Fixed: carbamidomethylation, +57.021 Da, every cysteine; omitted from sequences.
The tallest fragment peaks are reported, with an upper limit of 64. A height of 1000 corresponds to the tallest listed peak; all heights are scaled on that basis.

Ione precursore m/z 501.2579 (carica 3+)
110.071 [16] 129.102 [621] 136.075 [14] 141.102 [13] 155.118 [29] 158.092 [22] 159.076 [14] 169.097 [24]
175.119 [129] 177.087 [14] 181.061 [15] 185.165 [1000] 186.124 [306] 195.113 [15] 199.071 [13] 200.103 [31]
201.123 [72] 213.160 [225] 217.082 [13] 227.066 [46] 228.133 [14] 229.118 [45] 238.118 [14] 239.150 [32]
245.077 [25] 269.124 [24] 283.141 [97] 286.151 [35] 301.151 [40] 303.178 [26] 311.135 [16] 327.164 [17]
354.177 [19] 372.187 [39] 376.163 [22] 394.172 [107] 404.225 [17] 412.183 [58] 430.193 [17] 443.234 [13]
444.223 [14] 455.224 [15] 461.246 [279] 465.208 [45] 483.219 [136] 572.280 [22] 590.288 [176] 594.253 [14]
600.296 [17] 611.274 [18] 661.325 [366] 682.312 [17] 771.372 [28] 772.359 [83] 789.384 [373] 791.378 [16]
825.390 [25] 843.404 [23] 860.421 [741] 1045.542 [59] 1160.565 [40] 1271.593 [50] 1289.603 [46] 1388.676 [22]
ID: IVEDGKAQAEGTQR
Match confidence: almost certain, 99%
Chemical formula: C61H104N20O24
Cleavages seen: 12 of 13
Protein: Band 7 protein (SEA0027, Q54704)
Protein positions: 318-331
Taxon: Synechococcus elongatus
Neutral mass: 1500.752 Da
Ion assignments: 175.119 (y1 +R); 303.178 (y2 +Q); 404.225 (y3 +T); 461.246 (y4 +G); 590.288 (y5 +E); 661.325 (y6 +A); 789.384 (y7 +Q); 860.421 (y8 +A); 1045.542 (y10 +GK); 1160.565 (y11 +D); 1289.603 (y12 +E); 1388.676 (y13 +V); 213.160 (b2 +IV); 600.296 (b12^2+); 158.092 (y1-NH3); 286.151 (y2-NH3); 443.234 (y4-H2O); 444.223 (y4-NH3); 572.280 (y5-H2O); 771.372 (y7-H2O); 772.359 (y7-NH3); 1271.593 (y12-H2O); 185.165 (a2); 159.076 (internal GT); 186.124 (internal GK); 200.103 (internal AQ); 201.123 (internal VE-CO); 217.082 (internal ED-CO); 227.066 (internal ED-H2O); 229.118 (internal VE); 245.077 (internal ED); 301.151 (internal DGK); 372.187 (internal DGKA); 430.193 (internal EDGK)

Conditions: The sample was sourced from Synechococcus elongatus PCC 7942 = FACHB-805. Proteins were subjected to digestion with trypsin. Data were collected on Q Exactive. Multiply charged fragments may be listed at their singly charged m/z, since the data were charge-deconvoluted.